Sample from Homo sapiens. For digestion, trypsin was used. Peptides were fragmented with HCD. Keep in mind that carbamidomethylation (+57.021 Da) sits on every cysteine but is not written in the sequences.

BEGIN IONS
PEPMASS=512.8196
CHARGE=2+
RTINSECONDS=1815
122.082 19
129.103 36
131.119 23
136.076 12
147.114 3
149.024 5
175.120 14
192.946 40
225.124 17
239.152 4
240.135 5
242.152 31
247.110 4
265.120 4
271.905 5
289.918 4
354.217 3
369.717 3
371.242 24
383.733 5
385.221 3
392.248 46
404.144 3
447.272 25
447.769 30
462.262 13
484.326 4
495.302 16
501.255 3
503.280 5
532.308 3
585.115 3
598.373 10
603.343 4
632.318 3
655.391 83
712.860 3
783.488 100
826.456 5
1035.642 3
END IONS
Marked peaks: 175.120 -> y1+, 371.242 -> y3+, 484.326 -> y4+, 598.373 -> y5+, 655.391 -> y6+, 783.488 -> y7+, 392.248 -> y7++, 242.152 -> b2+, 354.217 -> y3-NH3+, 383.733 -> y7-NH3++, 225.124 -> b2-NH3+
Best hit: LQKGNLPVR (prob. 99%)
Elemental formula: C45H81N15O12
Calculated mass: 1023.6189 Da
Precursor mass error: +5.6 ppm
Bonds covered: 6 of 8
Protein's organism: Homo sapiens
Precursor neutral mass: 1023.625 Da
Order not fixed by the main ion series: L1-Q2, P7-V8